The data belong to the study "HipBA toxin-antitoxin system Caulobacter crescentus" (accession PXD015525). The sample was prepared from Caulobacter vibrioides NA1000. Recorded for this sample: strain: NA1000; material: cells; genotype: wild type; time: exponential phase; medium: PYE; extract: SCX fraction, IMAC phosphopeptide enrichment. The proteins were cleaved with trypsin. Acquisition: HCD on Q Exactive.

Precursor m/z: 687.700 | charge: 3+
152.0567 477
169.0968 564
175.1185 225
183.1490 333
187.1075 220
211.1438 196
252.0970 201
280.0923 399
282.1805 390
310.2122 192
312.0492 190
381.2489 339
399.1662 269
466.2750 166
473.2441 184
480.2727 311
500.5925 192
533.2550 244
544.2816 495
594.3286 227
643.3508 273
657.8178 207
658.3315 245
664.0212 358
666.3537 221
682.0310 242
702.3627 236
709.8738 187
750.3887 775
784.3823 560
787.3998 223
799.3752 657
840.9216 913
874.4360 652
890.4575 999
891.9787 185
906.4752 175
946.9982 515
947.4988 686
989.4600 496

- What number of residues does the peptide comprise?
  20 residues.

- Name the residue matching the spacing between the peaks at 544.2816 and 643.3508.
  The gap amounts to 99.0692; the matching residue is valine (V) at residue mass 99.0684.

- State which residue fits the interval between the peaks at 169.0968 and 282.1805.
  Observed 113.0837, residue mass 113.0841, matched to leucine or isoleucine (L/I).

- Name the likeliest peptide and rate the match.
  APIVIGRDHLDSGSVASPNR
Posterior probability: 99%
Close rivals: none

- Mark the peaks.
  y1 at 175.1185, y4 at 473.2441, y5 at 544.2816, y6 at 643.3508, y8 at 787.3998, y9 at 874.4360, y10 at 989.4600, y15(2+) at 784.3823, y16(2+) at 840.9216, y17(2+) at 890.4575, y18(2+) at 946.9982, y19(3+) at 664.0212, b2 at 169.0968, b3 at 282.1805, b4 at 381.2489, b9(2+) at 480.2727, b11(2+) at 594.3286, b13(2+) at 666.3537, b14(2+) at 709.8738, internal-PI-CO at 183.1490, internal-SV at 187.1075, internal-PI at 211.1438, internal-PIV at 310.2122, y18(2+)+i at 947.4988